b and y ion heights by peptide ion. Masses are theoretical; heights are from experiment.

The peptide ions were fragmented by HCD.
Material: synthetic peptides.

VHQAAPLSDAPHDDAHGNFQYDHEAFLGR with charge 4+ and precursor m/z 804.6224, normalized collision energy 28
peak_mz:175.119 | i:2 | id:y1
peak_mz:232.140 | i:3 | id:y2
peak_mz:237.135 | i:100 | id:b2
peak_mz:302.664 | i:1 | id:b6++
peak_mz:345.224 | i:2 | id:y3
peak_mz:359.206 | i:1 | id:b7++
peak_mz:365.193 | i:32 | id:b3
peak_mz:415.219 | i:7 | id:y7++
peak_mz:436.230 | i:12 | id:b4
peak_mz:460.235 | i:1 | id:b9++
peak_mz:472.733 | i:2 | id:y8++
peak_mz:492.293 | i:3 | id:y4
peak_mz:495.754 | i:1 | id:b10++
peak_mz:507.267 | i:28 | id:b5
peak_mz:554.265 | i:2 | id:y9++
peak_mz:563.330 | i:6 | id:y5
peak_mz:587.941 | i:1 | id:y15+++
peak_mz:611.947 | i:2 | id:b18+++
peak_mz:612.810 | i:1 | id:b12++
peak_mz:618.294 | i:1 | id:y10++
peak_mz:660.970 | i:1 | id:b19+++
peak_mz:664.626 | i:1 | id:y17+++
peak_mz:670.323 | i:2 | id:b13++
peak_mz:691.828 | i:2 | id:y11++
peak_mz:692.373 | i:5 | id:y6
peak_mz:703.656 | i:2 | id:b20+++
peak_mz:710.312 | i:6 | id:y18+++
peak_mz:717.404 | i:1 | id:b7
peak_mz:727.837 | i:1 | id:b14++
peak_mz:742.663 | i:15 | id:y19+++
peak_mz:748.849 | i:1 | id:y12++
peak_mz:758.010 | i:1 | id:b21+++
peak_mz:763.355 | i:1 | id:b15++
peak_mz:766.342 | i:14 | id:y20+++
peak_mz:777.360 | i:6 | id:y13++
peak_mz:796.353 | i:6 | id:b22+++
peak_mz:829.432 | i:8 | id:y7
peak_mz:833.695 | i:5 | id:y22+++
peak_mz:845.890 | i:4 | id:y14++
peak_mz:860.395 | i:1 | id:b17++
peak_mz:871.390 | i:2 | id:y23+++
peak_mz:881.408 | i:5 | id:y15++
peak_mz:903.741 | i:44 | id:y24+++
peak_mz:919.463 | i:4 | id:b9
peak_mz:927.420 | i:12 | id:y25+++
peak_mz:938.922 | i:3 | id:y16++
peak_mz:944.458 | i:4 | id:y8
peak_mz:951.099 | i:13 | id:y26+++
peak_mz:990.500 | i:3 | id:b10
peak_mz:993.785 | i:8 | id:y27+++
peak_mz:996.435 | i:5 | id:y17++
peak_mz:1064.965 | i:3 | id:y18++
peak_mz:1107.522 | i:5 | id:y9
peak_mz:1113.491 | i:12 | id:y19++
peak_mz:1149.010 | i:4 | id:y20++
peak_mz:1206.523 | i:2 | id:y21++
peak_mz:1235.580 | i:2 | id:y10
peak_mz:1250.039 | i:5 | id:y22++
peak_mz:1306.581 | i:2 | id:y23++
peak_mz:1355.107 | i:8 | id:y24++
peak_mz:1382.649 | i:1 | id:y11
peak_mz:1390.626 | i:1 | id:y25++
peak_mz:1553.713 | i:1 | id:y13

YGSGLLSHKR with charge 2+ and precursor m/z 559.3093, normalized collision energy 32
peak_mz:175.119 | i:42 | id:y1
peak_mz:221.092 | i:38 | id:b2
peak_mz:303.214 | i:19 | id:y2
peak_mz:308.124 | i:10 | id:b3
peak_mz:320.698 | i:9 | id:y5++
peak_mz:365.146 | i:9 | id:b4
peak_mz:377.240 | i:7 | id:y6++
peak_mz:405.751 | i:25 | id:y7++
peak_mz:440.273 | i:41 | id:y3
peak_mz:449.267 | i:72 | id:y8++
peak_mz:472.253 | i:8 | id:b9++
peak_mz:477.778 | i:80 | id:y9++
peak_mz:527.305 | i:93 | id:y4
peak_mz:591.314 | i:3 | id:b6
peak_mz:640.389 | i:100 | id:y5
peak_mz:753.473 | i:23 | id:y6
peak_mz:810.494 | i:39 | id:y7
peak_mz:815.405 | i:4 | id:b8
peak_mz:897.526 | i:45 | id:y8
peak_mz:943.500 | i:21 | id:b9
peak_mz:954.548 | i:49 | id:y9

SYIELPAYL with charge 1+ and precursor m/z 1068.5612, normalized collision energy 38
peak_mz:132.102 | i:1 | id:y1
peak_mz:251.103 | i:100 | id:b2
peak_mz:295.165 | i:45 | id:y2
peak_mz:364.187 | i:35 | id:b3
peak_mz:366.202 | i:4 | id:y3
peak_mz:463.255 | i:16 | id:y4
peak_mz:493.229 | i:11 | id:b4
peak_mz:576.339 | i:2 | id:y5

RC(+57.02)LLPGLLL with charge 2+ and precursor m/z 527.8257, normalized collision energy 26
peak_mz:132.102 | i:18 | id:y1
peak_mz:245.186 | i:65 | id:y2
peak_mz:358.270 | i:49 | id:y3
peak_mz:405.736 | i:17 | id:b7++
peak_mz:543.307 | i:23 | id:b4
peak_mz:697.381 | i:25 | id:b6
peak_mz:810.465 | i:100 | id:b7
peak_mz:923.549 | i:14 | id:b8

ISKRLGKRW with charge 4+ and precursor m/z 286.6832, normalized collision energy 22
peak_mz:201.123 | i:1 | id:b2
peak_mz:205.097 | i:1 | id:y1
peak_mz:243.163 | i:1 | id:b4++
peak_mz:273.661 | i:1 | id:y4++
peak_mz:313.879 | i:1 | id:b8+++
peak_mz:315.203 | i:2 | id:y7+++
peak_mz:330.203 | i:1 | id:y5++
peak_mz:344.214 | i:100 | id:y8+++
peak_mz:361.198 | i:1 | id:y2
peak_mz:408.254 | i:4 | id:y6++
peak_mz:472.301 | i:4 | id:y7++
peak_mz:489.293 | i:1 | id:y3
peak_mz:546.315 | i:1 | id:y4
peak_mz:659.399 | i:1 | id:y5

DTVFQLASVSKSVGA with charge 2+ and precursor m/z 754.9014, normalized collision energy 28
peak_mz:147.076 | i:39 | id:y2
peak_mz:217.082 | i:25 | id:b2
peak_mz:246.145 | i:14 | id:y3
peak_mz:316.150 | i:64 | id:b3
peak_mz:333.177 | i:7 | id:y4
peak_mz:461.272 | i:29 | id:y5
peak_mz:463.219 | i:34 | id:b4
peak_mz:548.304 | i:64 | id:y6
peak_mz:588.817 | i:18 | id:b11++
peak_mz:591.277 | i:28 | id:b5
peak_mz:597.330 | i:8 | id:y12++
peak_mz:632.333 | i:19 | id:b12++
peak_mz:647.372 | i:31 | id:y7
peak_mz:704.361 | i:42 | id:b6
peak_mz:710.378 | i:20 | id:b14++
peak_mz:734.404 | i:73 | id:y8
peak_mz:775.398 | i:28 | id:b7
peak_mz:805.441 | i:100 | id:y9
peak_mz:862.430 | i:14 | id:b8
peak_mz:918.525 | i:66 | id:y10
peak_mz:961.499 | i:7 | id:b9
peak_mz:1046.584 | i:28 | id:y11
peak_mz:1048.531 | i:15 | id:b10
peak_mz:1193.652 | i:30 | id:y12
peak_mz:1263.658 | i:44 | id:b12
peak_mz:1362.726 | i:13 | id:b13

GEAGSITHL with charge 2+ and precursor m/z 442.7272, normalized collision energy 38
peak_mz:132.102 | i:8 | id:y1
peak_mz:187.071 | i:87 | id:b2
peak_mz:242.150 | i:1 | id:y4++
peak_mz:258.108 | i:4 | id:b3
peak_mz:269.161 | i:100 | id:y2
peak_mz:314.177 | i:1 | id:y6++
peak_mz:370.208 | i:44 | id:y3
peak_mz:377.180 | i:1 | id:b8++
peak_mz:483.293 | i:8 | id:y4
peak_mz:570.325 | i:9 | id:y5
peak_mz:627.346 | i:18 | id:y6
peak_mz:698.383 | i:14 | id:y7

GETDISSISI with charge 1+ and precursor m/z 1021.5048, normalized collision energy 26
peak_mz:187.071 | i:9 | id:b2
peak_mz:219.134 | i:13 | id:y2
peak_mz:288.119 | i:9 | id:b3
peak_mz:403.146 | i:46 | id:b4
peak_mz:506.282 | i:23 | id:y5
peak_mz:516.230 | i:100 | id:b5
peak_mz:603.262 | i:55 | id:b6
peak_mz:690.294 | i:94 | id:b7
peak_mz:803.378 | i:84 | id:b8
peak_mz:890.410 | i:28 | id:b9

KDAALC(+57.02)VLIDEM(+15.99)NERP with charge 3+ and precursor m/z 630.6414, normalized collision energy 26
peak_mz:116.071 | i:50 | id:y1
peak_mz:272.172 | i:17 | id:y2
peak_mz:330.163 | i:15 | id:b6++
peak_mz:379.697 | i:23 | id:b7++
peak_mz:386.203 | i:7 | id:b4
peak_mz:396.171 | i:8 | id:y6++
peak_mz:401.214 | i:7 | id:y3
peak_mz:436.239 | i:21 | id:b8++
peak_mz:453.685 | i:10 | id:y7++
peak_mz:499.287 | i:14 | id:b5
peak_mz:510.227 | i:15 | id:y8++
peak_mz:515.257 | i:18 | id:y4
peak_mz:659.318 | i:37 | id:b6
peak_mz:662.293 | i:17 | id:y5
peak_mz:758.387 | i:100 | id:b7
peak_mz:791.335 | i:30 | id:y6
peak_mz:871.471 | i:68 | id:b8
peak_mz:887.927 | i:31 | id:b15++
peak_mz:906.362 | i:98 | id:y7
peak_mz:984.555 | i:10 | id:b9
peak_mz:1019.446 | i:47 | id:y8
peak_mz:1132.530 | i:9 | id:y9

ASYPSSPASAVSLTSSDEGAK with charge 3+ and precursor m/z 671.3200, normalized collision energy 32
peak_mz:147.113 | i:24 | id:y1
peak_mz:275.171 | i:13 | id:y3
peak_mz:404.214 | i:22 | id:y4
peak_mz:606.273 | i:37 | id:y6
peak_mz:693.305 | i:57 | id:y7
peak_mz:761.346 | i:20 | id:b8
peak_mz:794.353 | i:100 | id:y8
peak_mz:845.910 | i:16 | id:y18++
peak_mz:907.437 | i:22 | id:y9
peak_mz:919.416 | i:27 | id:b10
peak_mz:994.469 | i:74 | id:y10
peak_mz:1093.537 | i:24 | id:y11
peak_mz:1164.574 | i:11 | id:y12

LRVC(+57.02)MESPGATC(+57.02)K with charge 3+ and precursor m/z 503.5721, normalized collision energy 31
peak_mz:147.113 | i:9 | id:y1
peak_mz:265.149 | i:6 | id:b4++
peak_mz:270.192 | i:6 | id:b2
peak_mz:307.143 | i:14 | id:y2
peak_mz:317.155 | i:100 | id:y6++
peak_mz:330.670 | i:3 | id:b5++
peak_mz:360.671 | i:8 | id:y7++
peak_mz:369.261 | i:3 | id:b3
peak_mz:395.191 | i:5 | id:b6++
peak_mz:408.191 | i:14 | id:y3
peak_mz:438.707 | i:6 | id:b7++
peak_mz:479.228 | i:11 | id:y4
peak_mz:529.292 | i:38 | id:b4
peak_mz:536.250 | i:54 | id:y5
peak_mz:633.302 | i:76 | id:y6
peak_mz:660.332 | i:28 | id:b5
peak_mz:720.334 | i:23 | id:y7
peak_mz:789.375 | i:38 | id:b6
peak_mz:876.407 | i:30 | id:b7
peak_mz:1030.481 | i:1 | id:b9

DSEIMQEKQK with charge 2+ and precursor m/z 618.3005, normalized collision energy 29
peak_mz:147.113 | i:14 | id:y1
peak_mz:203.066 | i:18 | id:b2
peak_mz:275.171 | i:10 | id:y2
peak_mz:332.109 | i:70 | id:b3
peak_mz:396.208 | i:5 | id:y6++
peak_mz:403.266 | i:16 | id:y3
peak_mz:445.193 | i:26 | id:b4
peak_mz:452.750 | i:21 | id:y7++
peak_mz:517.271 | i:22 | id:y8++
peak_mz:532.309 | i:18 | id:y4
peak_mz:560.787 | i:31 | id:y9++
peak_mz:576.233 | i:5 | id:b5
peak_mz:660.367 | i:30 | id:y5
peak_mz:704.292 | i:2 | id:b6
peak_mz:791.408 | i:100 | id:y6
peak_mz:833.335 | i:6 | id:b7
peak_mz:904.492 | i:44 | id:y7
peak_mz:1033.535 | i:10 | id:y8
peak_mz:1089.488 | i:9 | id:b9